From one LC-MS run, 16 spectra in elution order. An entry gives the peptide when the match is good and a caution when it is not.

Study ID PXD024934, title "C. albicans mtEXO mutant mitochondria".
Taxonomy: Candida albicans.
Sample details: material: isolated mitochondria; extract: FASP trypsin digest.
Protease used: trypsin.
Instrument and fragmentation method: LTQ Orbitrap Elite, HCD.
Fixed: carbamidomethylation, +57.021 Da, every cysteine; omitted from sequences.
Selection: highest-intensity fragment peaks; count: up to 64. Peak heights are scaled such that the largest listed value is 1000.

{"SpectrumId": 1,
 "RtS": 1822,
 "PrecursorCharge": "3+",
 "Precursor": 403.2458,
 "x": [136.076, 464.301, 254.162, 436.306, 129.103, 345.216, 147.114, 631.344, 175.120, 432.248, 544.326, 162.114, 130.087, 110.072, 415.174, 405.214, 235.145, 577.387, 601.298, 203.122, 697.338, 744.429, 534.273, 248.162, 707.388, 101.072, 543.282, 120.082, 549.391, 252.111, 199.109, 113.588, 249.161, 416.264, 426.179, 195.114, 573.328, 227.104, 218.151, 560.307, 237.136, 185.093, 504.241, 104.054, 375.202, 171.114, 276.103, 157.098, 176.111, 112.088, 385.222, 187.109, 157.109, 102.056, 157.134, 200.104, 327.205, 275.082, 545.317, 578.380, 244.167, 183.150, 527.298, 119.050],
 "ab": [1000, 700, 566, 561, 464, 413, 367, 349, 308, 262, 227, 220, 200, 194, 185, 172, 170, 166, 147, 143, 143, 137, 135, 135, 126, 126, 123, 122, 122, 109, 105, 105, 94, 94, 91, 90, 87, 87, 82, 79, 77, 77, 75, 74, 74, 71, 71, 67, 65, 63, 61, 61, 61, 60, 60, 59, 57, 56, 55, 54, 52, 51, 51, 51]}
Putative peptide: RPPIIAQSPTK (prob. 0.99)
Error: +5.9 ppm; Explained intensity: 48%; Cleavages seen: 9 of 10; Precursor neutral mass: 1206.716 Da; Residues whose order the peaks leave open: R1-P2
Fragment annotation:
ion	m/z
Imm-Q	101.07
Imm-R-NH3	112.09
y1-H2O	129.10
y1-NH3	130.09
y1	147.11
b3^2	176.11
b2-NH3	237.14
y2	248.16
b2	254.16
y3-H2O	327.21
y3	345.22
y4	432.25
a4	436.31
b4	464.30
y5-NH3	543.28
a5	549.39
y5	560.31
b5	577.39
y6	631.34
y7	744.43

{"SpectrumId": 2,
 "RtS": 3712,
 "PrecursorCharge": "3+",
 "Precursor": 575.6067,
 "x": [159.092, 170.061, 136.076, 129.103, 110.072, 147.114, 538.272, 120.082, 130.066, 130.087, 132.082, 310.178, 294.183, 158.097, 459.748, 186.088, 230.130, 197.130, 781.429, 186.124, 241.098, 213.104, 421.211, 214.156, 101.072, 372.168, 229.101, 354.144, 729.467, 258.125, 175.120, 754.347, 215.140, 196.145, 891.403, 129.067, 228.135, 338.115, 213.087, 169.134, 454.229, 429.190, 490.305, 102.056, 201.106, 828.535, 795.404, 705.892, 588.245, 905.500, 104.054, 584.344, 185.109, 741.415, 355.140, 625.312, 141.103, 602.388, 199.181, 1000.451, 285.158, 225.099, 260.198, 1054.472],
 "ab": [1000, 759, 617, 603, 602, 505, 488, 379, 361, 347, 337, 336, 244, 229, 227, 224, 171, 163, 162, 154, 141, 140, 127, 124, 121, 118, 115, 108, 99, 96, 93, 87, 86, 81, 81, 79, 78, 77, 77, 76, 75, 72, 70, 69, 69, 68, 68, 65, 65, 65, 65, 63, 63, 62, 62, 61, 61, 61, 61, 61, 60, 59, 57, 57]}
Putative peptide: WANVQAYHTDPMYK via the M+1 peak (prob. 0.99)
Explained intensity: 53%; Cleavages seen: 8 of 13; Precursor neutral mass: 1723.798 Da (M+1 peak); Residues whose order the peaks leave open: W1-A2, V4-A6, T9-D10, P11-M12
Fragment annotation:
ion	m/z
Imm-Q	101.07
Imm-M	104.05
Imm-H	110.07
y1-H2O	129.10
y1-NH3	130.09
Imm-Y	136.08
y1	147.11
Imm-W	159.09
internal AN	186.09
internal PM-CO	201.11
internal DP	213.09
internal VQ	228.14
internal PM	229.10
a2	230.13
b2	258.13
internal ANV	285.16
y2	310.18
internal HTD	354.14
b3-NH3	355.14
b3	372.17
y4	538.27
y6	754.35
y7	891.40
y8	1054.47

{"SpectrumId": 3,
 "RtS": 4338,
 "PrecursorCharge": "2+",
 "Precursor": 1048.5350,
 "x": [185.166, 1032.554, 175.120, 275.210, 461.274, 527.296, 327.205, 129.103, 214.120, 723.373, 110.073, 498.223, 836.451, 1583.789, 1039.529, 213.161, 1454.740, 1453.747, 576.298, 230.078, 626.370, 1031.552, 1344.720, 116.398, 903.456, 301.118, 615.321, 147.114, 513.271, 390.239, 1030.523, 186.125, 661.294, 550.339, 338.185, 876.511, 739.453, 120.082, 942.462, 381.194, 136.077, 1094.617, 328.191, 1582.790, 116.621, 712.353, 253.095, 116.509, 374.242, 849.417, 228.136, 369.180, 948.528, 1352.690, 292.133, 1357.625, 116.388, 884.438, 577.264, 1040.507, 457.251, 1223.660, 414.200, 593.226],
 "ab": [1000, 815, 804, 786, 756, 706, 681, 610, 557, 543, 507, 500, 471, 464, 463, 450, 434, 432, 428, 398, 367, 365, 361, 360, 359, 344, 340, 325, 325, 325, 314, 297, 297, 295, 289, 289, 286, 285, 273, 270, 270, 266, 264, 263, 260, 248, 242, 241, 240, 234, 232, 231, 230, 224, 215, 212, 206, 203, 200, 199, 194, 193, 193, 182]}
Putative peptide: VIDNAETEEFAHLVHDKK via the M+1 peak (prob. 0.99)
Explained intensity: 44%; Cleavages seen: 14 of 17; Precursor neutral mass: 2095.055 Da (M+1 peak); Residues whose order the peaks leave open: V1-I2, N4-A5, F10-A11
Fragment annotation:
ion	m/z
Imm-H	110.07
Imm-F	120.08
y1-H2O	129.10
y1	147.11
a2	185.17
b2	213.16
y2	275.21
internal DNA	301.12
b3	328.19
internal HDK	381.19
y3	390.24
internal IDNA	414.20
b5	513.27
y4	527.30
y5	626.37
y6	739.45
y7	876.51
y15^2	884.44
parent-NH3^2	1039.53
y9	1094.62
y10	1223.66
y11	1352.69
y12	1453.75
y12 13C	1454.74
y13	1582.79
y13 13C	1583.79

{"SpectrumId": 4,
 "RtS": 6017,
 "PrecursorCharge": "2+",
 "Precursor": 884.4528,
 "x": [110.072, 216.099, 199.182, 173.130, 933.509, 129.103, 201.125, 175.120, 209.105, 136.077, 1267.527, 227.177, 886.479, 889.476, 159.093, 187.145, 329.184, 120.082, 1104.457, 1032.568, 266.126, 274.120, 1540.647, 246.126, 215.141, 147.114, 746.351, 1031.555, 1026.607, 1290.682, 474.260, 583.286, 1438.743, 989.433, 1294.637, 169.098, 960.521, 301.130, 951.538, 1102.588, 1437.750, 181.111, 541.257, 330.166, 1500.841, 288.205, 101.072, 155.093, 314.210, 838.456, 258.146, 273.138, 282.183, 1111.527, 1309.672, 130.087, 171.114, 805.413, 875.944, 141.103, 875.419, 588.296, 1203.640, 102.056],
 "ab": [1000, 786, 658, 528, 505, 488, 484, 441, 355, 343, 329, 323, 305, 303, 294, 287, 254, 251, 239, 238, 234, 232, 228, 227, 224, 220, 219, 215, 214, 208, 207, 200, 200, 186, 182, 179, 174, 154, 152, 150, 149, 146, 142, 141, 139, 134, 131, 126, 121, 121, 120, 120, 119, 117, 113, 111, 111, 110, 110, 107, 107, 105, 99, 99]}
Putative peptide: not identified
Precursor neutral mass: 1766.891 Da

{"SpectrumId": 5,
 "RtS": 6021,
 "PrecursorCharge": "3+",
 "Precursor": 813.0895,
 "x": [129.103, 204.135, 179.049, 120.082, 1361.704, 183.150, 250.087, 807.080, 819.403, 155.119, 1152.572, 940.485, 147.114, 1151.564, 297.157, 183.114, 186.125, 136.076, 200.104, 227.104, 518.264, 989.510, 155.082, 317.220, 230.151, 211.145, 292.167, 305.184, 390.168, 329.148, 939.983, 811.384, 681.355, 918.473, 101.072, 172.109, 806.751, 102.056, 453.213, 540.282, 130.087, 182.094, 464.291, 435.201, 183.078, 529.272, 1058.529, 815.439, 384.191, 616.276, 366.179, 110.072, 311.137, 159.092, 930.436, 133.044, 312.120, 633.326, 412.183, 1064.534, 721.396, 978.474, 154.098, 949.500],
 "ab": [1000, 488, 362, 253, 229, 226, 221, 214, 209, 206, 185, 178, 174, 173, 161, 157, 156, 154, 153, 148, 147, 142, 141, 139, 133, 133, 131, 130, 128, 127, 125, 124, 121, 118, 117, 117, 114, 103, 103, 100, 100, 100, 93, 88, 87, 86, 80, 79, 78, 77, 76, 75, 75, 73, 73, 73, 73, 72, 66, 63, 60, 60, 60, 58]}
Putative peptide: QAETKPEYKPLSDEVQEFIGK via the M+1 peak (prob. 0.99)
Explained intensity: 69%; Cleavages seen: 12 of 20; Precursor neutral mass: 2436.247 Da (M+1 peak); Residues whose order the peaks leave open: Q1-A2, T4-K5, P6-K9, P10-L11, E14-V15, Q16-E17
Fragment annotation:
ion	m/z
a1	101.07
Imm-E	102.06
Imm-F	120.08
y1-H2O	129.10
y1-NH3	130.09
Imm-Y	136.08
y1	147.11
a2	172.11
b2-H2O	182.09
b2-NH3	183.08
internal PL-CO	183.15
y2-H2O	186.13
b2	200.10
y2	204.14
internal PL	211.15
internal PE	227.10
internal TK	230.15
internal YK	292.17
b3-H2O	311.14
b3-NH3	312.12
y3	317.22
b3	329.15
internal PEY	390.17
b4-H2O	412.18
y4	464.29
internal KPEY	518.26
b9-H2O^2	529.27
b5-H2O	540.28
y12^2	681.36
y6	721.40
parent-H2O^3	806.75
parent-NH3^3	807.08
y16^2	939.98
y16^2 13C	940.49
y8	949.50
b17-NH3^2	978.47
b9-NH3	1058.53
y9	1064.53
y10	1151.56
y10 13C	1152.57
y12	1361.70

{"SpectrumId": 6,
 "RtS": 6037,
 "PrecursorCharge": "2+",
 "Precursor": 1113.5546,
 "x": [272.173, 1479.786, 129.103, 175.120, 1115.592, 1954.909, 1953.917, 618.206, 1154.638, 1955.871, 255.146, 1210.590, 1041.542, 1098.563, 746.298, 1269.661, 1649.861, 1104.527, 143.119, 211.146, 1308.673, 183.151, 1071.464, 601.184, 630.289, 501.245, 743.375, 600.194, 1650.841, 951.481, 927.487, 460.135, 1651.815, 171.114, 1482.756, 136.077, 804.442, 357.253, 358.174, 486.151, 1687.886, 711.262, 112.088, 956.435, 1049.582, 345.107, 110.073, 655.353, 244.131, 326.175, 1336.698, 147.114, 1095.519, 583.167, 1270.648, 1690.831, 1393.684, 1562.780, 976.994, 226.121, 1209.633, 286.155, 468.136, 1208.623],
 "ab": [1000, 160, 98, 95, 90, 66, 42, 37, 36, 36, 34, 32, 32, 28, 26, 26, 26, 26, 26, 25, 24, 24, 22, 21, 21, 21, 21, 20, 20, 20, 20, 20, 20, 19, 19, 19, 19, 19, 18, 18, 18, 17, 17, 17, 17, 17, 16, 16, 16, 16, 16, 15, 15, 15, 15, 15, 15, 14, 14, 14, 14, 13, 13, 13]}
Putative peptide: GTDDNDKPIDINALIENDPR via the M+1 peak (prob. 0.90)
Explained intensity: 71%; Cleavages seen: 11 of 19; Precursor neutral mass: 2225.095 Da (M+1 peak); Residues whose order the peaks leave open: G1-D6, P8-I9, A13-L14, N17-D18
Fragment annotation:
ion	m/z
Imm-R-NH3	112.09
y1	175.12
internal PI-CO	183.15
internal PI	211.15
internal DK	244.13
y2-NH3	255.15
y2	272.17
internal PID	326.18
internal DDN	345.11
internal NDK	358.17
internal DDND	460.14
b5-NH3	486.15
y4	501.25
b6-H2O	600.19
b6-NH3	601.18
b6	618.21
y5	630.29
y6	743.38
b7	746.30
y14^2	804.44
y8	927.49
b9	956.44
y9	1041.54
b10	1071.46
parent-NH3^2	1104.53
y10	1154.64
y11	1269.66
y13	1479.79
b18	1953.92
b18 13C	1954.91

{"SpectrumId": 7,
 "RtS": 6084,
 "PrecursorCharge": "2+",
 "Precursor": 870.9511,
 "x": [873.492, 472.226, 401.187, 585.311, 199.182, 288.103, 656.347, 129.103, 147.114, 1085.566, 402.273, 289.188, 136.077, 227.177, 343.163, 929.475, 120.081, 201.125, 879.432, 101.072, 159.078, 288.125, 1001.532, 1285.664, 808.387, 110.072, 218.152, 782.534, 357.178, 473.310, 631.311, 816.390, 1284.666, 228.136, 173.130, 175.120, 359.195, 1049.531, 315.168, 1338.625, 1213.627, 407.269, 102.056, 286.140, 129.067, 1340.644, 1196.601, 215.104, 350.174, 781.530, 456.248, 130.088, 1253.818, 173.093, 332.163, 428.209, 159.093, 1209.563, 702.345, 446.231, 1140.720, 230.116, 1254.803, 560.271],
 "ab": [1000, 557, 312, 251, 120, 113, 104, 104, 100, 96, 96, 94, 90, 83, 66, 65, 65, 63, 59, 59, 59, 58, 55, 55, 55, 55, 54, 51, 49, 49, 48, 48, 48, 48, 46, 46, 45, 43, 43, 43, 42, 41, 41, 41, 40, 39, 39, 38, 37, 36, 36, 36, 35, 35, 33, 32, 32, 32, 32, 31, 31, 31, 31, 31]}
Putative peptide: GAVDLAQGVINAANSPDK via the M+1 peak (prob. 0.99)
Explained intensity: 21%; Cleavages seen: 14 of 17; Precursor neutral mass: 1739.888 Da (M+1 peak); Residues whose order the peaks leave open: G1-A2, G8-V9, P16-D17
Fragment annotation:
ion	m/z
a2	101.07
b2	129.07
y1-H2O	129.10
y1-NH3	130.09
y1	147.11
b3	228.14
a4	315.17
b4	343.16
y3	359.20
y4	446.23
b5	456.25
y5	560.27
y6	631.31
y7	702.35
y8	816.39
y9	929.48
y11	1085.57
y12-NH3	1196.60
y12	1213.63
y13	1284.67
y13 13C	1285.66

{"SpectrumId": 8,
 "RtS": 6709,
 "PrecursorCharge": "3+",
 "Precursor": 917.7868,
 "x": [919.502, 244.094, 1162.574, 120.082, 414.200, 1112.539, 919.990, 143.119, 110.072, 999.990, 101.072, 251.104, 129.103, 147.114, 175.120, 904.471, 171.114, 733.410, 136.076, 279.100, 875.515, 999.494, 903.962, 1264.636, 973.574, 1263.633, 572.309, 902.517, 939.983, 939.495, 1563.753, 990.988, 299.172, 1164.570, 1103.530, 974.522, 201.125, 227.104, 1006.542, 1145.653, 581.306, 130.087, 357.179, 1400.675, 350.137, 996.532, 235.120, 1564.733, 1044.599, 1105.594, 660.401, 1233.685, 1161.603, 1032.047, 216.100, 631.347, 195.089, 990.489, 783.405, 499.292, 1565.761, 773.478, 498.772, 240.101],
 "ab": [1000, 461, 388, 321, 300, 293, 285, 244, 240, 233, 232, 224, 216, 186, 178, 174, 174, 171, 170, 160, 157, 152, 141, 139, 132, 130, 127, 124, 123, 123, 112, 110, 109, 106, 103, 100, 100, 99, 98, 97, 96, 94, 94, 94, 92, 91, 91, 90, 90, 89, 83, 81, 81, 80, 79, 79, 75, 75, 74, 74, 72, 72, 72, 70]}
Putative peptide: GIQDIPEPHSIYHTPWNNESLFR via the M+1 peak (prob. 0.90)
Explained intensity: 39%; Cleavages seen: 10 of 22; Precursor neutral mass: 2750.339 Da (M+1 peak); Residues whose order the peaks leave open: G1-I2, P6-E7, P8-I11, P15-F22
Fragment annotation:
ion	m/z
Imm-Q	101.07
Imm-H	110.07
Imm-F	120.08
Imm-Y	136.08
a2	143.12
b2	171.11
y1	175.12
b3	299.17
internal IQD	357.18
b4	414.20
y16-H2O^2	990.49
y16-NH3^2	990.99
y16^2	999.49
y16^2 13C	999.99
y18-H2O^2	1103.53
y18^2	1112.54
y9	1162.57
y10	1263.63
y10 13C	1264.64
y11	1400.68
y12	1563.75

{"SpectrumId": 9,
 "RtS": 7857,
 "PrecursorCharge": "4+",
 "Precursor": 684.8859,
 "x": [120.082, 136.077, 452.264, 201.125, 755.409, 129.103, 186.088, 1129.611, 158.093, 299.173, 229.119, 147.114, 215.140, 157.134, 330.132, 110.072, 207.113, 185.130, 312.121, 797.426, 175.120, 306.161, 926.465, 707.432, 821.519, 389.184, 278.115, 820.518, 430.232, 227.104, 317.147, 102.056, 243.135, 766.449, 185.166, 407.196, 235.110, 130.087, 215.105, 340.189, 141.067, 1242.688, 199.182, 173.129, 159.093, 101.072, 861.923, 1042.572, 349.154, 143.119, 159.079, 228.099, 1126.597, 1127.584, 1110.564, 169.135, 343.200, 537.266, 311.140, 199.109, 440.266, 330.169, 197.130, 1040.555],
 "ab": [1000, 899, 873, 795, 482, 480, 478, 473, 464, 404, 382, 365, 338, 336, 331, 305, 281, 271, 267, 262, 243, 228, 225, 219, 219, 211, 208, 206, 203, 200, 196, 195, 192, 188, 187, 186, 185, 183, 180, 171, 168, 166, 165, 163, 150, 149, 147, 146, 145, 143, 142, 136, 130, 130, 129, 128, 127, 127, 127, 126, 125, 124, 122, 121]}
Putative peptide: NAIVDKNPVISSAALISSYNLLPHAK via the M+1 peak (prob. 0.90)
Explained intensity: 41%; Cleavages seen: 8 of 25; Precursor neutral mass: 2735.514 Da (M+1 peak); Residues whose order the peaks leave open: N1-A2, V4-N7, P8-L15, S18-L22, P23-A25
Fragment annotation:
ion	m/z
Imm-H	110.07
y1-H2O	129.10
y1-NH3	130.09
Imm-Y	136.08
y1	147.11
a2	158.09
b2	186.09
y2-NH3	201.13
b3	299.17
internal SSAA	317.15
internal VDK	343.20
y4	452.26
b7	755.41
y9	1042.57
y10	1129.61
y11	1242.69

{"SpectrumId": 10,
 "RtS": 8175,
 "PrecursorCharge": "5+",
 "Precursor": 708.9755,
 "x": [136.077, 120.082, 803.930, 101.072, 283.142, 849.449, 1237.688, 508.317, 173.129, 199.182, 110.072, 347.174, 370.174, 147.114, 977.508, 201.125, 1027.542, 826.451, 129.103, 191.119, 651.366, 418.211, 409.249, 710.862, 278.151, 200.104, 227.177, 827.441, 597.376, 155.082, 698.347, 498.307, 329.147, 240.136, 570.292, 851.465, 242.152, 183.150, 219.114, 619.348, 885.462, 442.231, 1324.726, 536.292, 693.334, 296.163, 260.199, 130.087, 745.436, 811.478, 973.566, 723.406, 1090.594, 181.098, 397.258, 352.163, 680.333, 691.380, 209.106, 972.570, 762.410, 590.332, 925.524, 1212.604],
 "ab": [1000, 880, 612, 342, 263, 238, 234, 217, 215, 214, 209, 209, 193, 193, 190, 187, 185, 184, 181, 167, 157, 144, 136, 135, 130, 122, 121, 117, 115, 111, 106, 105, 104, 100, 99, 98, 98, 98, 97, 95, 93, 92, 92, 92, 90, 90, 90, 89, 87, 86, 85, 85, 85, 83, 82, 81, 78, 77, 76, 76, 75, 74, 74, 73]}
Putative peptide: AFQAPPTIVPTVSGGAAGFYPGQSPISEDVVTHLK via the M+2 peak (prob. 0.90)
Explained intensity: 71%; Cleavages seen: 16 of 34; Precursor neutral mass: 3539.841 Da (M+2 peak); Residues whose order the peaks leave open: A1-F2, P5-I8, P10-F19, P21-Q23, P25-I26, S27-E28, D29-V30
Fragment annotation:
ion	m/z
Imm-Q	101.07
Imm-H	110.07
Imm-F	120.08
y1-H2O	129.10
y1-NH3	130.09
Imm-Y	136.08
y1	147.11
internal PG	155.08
internal TV-CO	173.13
a2	191.12
internal QA	200.10
internal TV	201.13
b2	219.11
y2	260.20
internal PPT-H2O	278.15
internal PGQ	283.14
internal PPT	296.16
b3	347.17
internal PGQS	370.17
y3	397.26
internal PPTI	409.25
b4	418.21
internal PTVSG	442.23
y4	498.31
internal PPTIV	508.32
y15^3	536.29
y5	597.38
y11^2	619.35
y15^2	803.93
y7	811.48
b8	826.45
y16^2	885.46
b9	925.52
y9	1027.54
y11	1237.69
y12	1324.73

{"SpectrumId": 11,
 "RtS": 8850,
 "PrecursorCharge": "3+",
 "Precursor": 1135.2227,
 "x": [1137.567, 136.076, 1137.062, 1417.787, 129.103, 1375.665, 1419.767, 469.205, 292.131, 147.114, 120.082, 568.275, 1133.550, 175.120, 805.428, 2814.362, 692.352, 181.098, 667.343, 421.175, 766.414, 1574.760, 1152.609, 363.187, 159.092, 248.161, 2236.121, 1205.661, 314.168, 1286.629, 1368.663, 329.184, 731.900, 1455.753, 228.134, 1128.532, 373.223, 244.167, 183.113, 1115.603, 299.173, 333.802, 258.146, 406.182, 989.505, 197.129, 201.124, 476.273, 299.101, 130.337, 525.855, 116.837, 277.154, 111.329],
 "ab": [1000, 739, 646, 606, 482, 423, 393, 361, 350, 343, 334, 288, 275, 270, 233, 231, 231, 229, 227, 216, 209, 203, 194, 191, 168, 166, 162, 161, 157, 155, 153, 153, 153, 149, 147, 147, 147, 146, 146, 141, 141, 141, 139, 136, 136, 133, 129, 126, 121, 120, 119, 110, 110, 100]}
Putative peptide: YQEYLSNKDEDVVEDIKETN(deam)AILSELSEK via the M+1 peak (prob. 0.55); else YQEYLSN(deam)KDEDVVEDIKETNAILSELSEK via the M+1 peak (prob. 0.30); else YQEYLSNKDEDVVEDIKETNAILSELSEK via the M+2 peak (prob. 0.05)
Either deamidation, or the instrument picked a heavier isotope.
Precursor neutral mass: 3402.646 Da (M+1 peak)
Fragment annotation for the leading candidate:
ion	m/z
y1-H2O	129.10
Imm-Y	136.08
y1	147.11
y2-H2O	258.15
b2	292.13
y3	363.19
b3	421.18
y4	476.27
y6	692.35
y13^2	731.90
y7	805.43

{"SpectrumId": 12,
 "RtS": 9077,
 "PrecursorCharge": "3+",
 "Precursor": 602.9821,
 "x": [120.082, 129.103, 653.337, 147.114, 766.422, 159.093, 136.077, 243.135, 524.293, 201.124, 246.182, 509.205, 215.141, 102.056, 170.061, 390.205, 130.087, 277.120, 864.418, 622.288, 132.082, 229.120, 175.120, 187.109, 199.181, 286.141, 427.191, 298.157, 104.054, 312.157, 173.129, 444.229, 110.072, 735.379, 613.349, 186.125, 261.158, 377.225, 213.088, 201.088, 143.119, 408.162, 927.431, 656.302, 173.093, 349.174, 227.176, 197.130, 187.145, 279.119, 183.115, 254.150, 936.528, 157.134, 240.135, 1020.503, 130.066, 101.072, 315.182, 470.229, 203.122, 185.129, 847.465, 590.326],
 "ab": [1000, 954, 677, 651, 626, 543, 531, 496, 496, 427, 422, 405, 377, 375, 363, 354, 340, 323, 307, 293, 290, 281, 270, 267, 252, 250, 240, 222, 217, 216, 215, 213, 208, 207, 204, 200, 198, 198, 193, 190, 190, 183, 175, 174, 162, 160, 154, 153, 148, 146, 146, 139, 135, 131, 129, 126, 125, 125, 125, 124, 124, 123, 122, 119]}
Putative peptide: WKEPDVDGLIEFMVK via the M+1 peak (prob. 0.99)
Explained intensity: 50%; Cleavages seen: 11 of 14; Precursor neutral mass: 1805.924 Da (M+1 peak); Residues whose order the peaks leave open: W1-K2, P4-D5, V6-D7
Fragment annotation:
ion	m/z
Imm-E	102.06
Imm-M	104.05
Imm-F	120.08
y1-H2O	129.10
y1-NH3	130.09
y1	147.11
Imm-W	159.09
y2	246.18
internal DGL	286.14
b2-NH3	298.16
internal PDV	312.16
b2	315.18
y3	377.23
internal IEF	390.21
internal EFM	408.16
b7-NH3^2	427.19
b3	444.23
internal KEPD	470.23
y4	524.29
y5	653.34
b5	656.30
y6	766.42
b8	927.43
y8	936.53

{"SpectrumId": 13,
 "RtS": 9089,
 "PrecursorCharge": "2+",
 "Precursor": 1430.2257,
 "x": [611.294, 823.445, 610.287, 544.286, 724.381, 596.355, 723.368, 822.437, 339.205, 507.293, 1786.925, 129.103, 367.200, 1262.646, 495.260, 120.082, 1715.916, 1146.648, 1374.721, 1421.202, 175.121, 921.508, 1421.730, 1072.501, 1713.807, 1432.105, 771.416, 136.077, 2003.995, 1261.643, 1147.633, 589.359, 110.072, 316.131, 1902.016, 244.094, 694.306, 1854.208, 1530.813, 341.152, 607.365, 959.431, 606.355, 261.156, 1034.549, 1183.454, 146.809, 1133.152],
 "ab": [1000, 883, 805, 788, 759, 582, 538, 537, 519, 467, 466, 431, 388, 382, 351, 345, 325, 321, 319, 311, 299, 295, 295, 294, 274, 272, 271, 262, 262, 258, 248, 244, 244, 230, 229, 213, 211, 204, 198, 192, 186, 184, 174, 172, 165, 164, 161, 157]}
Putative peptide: SEYNLSQHLANNLIDLYVNLPSANR via the M+1 peak (prob. 0.70); else SEYNLSQHLAN(deam)NLIDLYVNLPSANR (prob. 0.10); else SEYNLSQHLANN(deam)LIDLYVNLPSANR (prob. 0.05)
Either deamidation, or the instrument picked a heavier isotope.
Precursor neutral mass: 2858.437 Da (M+1 peak)
Fragment annotation for the leading candidate:
ion	m/z
Imm-H	110.07
Imm-Y	136.08
y1	175.12
y5	544.29
b6	694.31
y7	771.42
b8	959.43
b9	1072.50
y10	1146.65
y11	1261.64
y11 13C	1262.65
y12	1374.72
parent-NH3^2	1421.20
y15	1715.92
y16	1786.93

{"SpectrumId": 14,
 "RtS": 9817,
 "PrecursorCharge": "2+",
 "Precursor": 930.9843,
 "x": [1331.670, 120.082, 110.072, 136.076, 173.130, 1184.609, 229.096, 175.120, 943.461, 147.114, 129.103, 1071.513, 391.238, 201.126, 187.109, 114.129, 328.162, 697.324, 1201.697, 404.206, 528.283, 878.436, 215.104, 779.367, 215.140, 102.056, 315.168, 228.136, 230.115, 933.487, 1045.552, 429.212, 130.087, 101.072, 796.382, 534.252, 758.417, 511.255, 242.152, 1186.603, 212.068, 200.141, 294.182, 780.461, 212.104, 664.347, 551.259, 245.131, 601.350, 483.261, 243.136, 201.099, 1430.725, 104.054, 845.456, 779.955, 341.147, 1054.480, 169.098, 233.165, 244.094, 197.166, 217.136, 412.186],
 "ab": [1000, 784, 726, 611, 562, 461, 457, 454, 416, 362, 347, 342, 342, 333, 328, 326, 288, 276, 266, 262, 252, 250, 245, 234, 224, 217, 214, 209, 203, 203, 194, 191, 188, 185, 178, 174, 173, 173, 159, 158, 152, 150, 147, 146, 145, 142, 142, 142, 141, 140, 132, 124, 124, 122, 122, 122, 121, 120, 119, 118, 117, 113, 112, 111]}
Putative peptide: SINNVFLQFVYETER via the M+2 peak (prob. 0.90)
Explained intensity: 56%; Cleavages seen: 11 of 14; Precursor neutral mass: 1859.954 Da (M+2 peak); Residues whose order the peaks leave open: S1-I2, E12-E14
Fragment annotation:
ion	m/z
Imm-Q	101.07
Imm-E	102.06
Imm-F	120.08
Imm-Y	136.08
a2	173.13
y1	175.12
internal IN-CO	200.14
internal NN-CO	201.10
b2	201.13
internal IN	228.14
internal NN	229.10
internal LQ	242.15
b3	315.17
internal NNV	328.16
b4-NH3	412.19
b4	429.21
b5-NH3	511.26
b5	528.28
y4	534.25
y5	697.32
y6-NH3	779.37
y6	796.38
y7	943.46
b9-H2O	1045.55
y8-NH3	1054.48
y8	1071.51
y9	1184.61
y10	1331.67
y11	1430.73

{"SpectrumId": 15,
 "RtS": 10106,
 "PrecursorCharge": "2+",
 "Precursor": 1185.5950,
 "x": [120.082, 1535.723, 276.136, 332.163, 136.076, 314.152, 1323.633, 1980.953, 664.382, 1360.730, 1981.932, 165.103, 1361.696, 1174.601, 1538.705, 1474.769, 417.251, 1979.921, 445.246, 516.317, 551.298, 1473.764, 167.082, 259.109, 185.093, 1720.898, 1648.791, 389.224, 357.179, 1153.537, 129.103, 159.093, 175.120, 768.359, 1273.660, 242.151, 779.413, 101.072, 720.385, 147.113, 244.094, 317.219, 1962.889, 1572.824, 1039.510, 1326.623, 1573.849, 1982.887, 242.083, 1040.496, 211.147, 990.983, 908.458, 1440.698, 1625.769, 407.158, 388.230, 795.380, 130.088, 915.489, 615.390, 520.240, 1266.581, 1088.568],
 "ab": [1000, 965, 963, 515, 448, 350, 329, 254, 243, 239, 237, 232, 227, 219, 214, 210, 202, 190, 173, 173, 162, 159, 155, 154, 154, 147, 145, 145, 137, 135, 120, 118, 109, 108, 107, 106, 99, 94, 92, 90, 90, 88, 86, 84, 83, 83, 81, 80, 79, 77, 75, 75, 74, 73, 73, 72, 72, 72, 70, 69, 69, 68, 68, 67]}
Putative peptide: FQIPSFLPDGINMEDIYVNR via the M+2 peak (prob. 0.99)
Explained intensity: 64%; Cleavages seen: 13 of 19; Precursor neutral mass: 2369.175 Da (M+2 peak); Residues whose order the peaks leave open: F1-Q2, P4-F6, P8-D9, G10-I11, V18-N19
Fragment annotation:
ion	m/z
Imm-Q	101.07
Imm-F	120.08
Imm-Y	136.08
internal PS-H2O	167.08
y1	175.12
internal PS	185.09
internal IP	211.15
internal QI	242.15
b2-NH3	259.11
b2	276.14
internal PSF-H2O	314.15
internal PSF	332.16
y3	388.23
b3	389.22
internal IPSF	445.25
y4	551.30
y5	664.38
b6	720.39
y13^2	768.36
y6	779.41
y7	908.46
y8	1039.51
y9	1153.54
y11	1323.63
y13	1535.72
y14	1648.79
y17-NH3	1962.89
y17	1979.92
b17	1980.95

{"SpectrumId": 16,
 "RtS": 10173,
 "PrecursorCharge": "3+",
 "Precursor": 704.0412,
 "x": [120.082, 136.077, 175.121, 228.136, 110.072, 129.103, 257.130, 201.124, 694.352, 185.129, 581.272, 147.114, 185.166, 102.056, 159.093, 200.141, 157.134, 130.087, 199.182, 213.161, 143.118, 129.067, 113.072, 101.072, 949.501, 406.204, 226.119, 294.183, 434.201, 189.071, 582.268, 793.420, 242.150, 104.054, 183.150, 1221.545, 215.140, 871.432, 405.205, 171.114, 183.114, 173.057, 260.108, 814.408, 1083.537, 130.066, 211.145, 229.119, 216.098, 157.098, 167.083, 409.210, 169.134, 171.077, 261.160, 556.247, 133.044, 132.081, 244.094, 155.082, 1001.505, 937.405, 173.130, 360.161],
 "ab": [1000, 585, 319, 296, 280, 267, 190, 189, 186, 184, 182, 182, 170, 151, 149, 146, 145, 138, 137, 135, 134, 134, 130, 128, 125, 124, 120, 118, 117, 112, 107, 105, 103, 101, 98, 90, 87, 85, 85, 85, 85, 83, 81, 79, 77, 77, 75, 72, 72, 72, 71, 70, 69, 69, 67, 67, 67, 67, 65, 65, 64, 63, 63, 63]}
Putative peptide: VIDYMPAGQDSLALLIDFK via the M+1 peak (prob. 0.45)
Precursor neutral mass: 2109.102 Da (M+1 peak)
Fragment annotation:
ion	m/z
Imm-Q	101.07
Imm-M	104.05
Imm-F	120.08
y1-H2O	129.10
y1-NH3	130.09
Imm-Y	136.08
y1	147.11
a2	185.17
b2	213.16
internal PAG	226.12
y2	294.18
y3	409.21